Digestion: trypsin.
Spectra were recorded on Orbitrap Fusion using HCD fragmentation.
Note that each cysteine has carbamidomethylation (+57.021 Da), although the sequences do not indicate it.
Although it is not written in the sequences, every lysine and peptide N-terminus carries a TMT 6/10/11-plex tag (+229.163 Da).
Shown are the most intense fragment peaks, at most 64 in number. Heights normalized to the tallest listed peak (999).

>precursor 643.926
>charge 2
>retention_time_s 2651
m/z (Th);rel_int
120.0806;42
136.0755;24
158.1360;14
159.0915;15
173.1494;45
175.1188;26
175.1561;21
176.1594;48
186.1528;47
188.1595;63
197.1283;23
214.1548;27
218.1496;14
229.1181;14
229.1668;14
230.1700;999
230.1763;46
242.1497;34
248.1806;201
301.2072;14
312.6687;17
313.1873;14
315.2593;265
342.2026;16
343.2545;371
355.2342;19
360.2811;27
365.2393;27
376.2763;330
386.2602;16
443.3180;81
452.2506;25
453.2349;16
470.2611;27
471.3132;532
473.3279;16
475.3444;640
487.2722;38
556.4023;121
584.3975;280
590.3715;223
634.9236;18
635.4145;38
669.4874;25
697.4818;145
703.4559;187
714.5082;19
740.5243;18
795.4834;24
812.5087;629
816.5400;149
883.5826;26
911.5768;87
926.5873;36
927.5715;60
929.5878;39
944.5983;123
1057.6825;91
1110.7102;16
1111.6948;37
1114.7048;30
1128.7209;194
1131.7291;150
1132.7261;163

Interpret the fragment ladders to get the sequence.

A neutral mass of 1285.837 Da follows from the precursor at m/z 643.926 with charge 2+.

The y-ion series, read from the C-terminus, with a start of 19.018 (water plus a proton):
y1 376.2763: +357.2585 = K(+229.16)
y2 475.3444: +99.0681 = V
y3 590.3715: +115.0271 = D
y4 703.4559: +113.0844 = L/I
y5 816.5400: +113.0841 = L/I
y6 944.5983: +128.0583 = Q
Difference between MH+ and the last y ion: 342.25 = L/I with the terminal +229.16

b series read N-terminus first; origin at a proton (1.007):
b1 343.2545: +342.2472 = L/I with the terminal +229.16
b2 471.3132: +128.0587 = Q
b3 584.3975: +113.0843 = L/I
b4 697.4818: +113.0843 = L/I
b5 812.5087: +115.0269 = D
b6 911.5768: +99.0681 = V
Remainder from the last b ion to MH+ minus water: 357.26 = K(+229.16)

Record: peptide LQLLDVK, matched; mass 1285.838 Da, calculated. Note that the steps do not separate L from I.

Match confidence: 99%
Ion assignments:
230.1700 intact tag
475.3444 y2
812.5087 b5
471.3132 b2
343.2545 b1
376.2763 y1
584.3975 b3
315.2593 a1
590.3715 y3
703.4559 y4
816.5400 y5
697.4818 b4
944.5983 y6
556.4023 a3
911.5768 b6
443.3180 a2
927.5715 y6-NH3
635.4145 p-NH3^2
926.5873 y6-H2O
242.1497 internal QL
470.2611 internal QLLD
214.1548 internal QL-CO
883.5826 a6
669.4874 a4
795.4834 b5-NH3
355.2342 internal QLL
634.9236 p-H2O^2
342.2026 internal LLD
229.1181 internal LD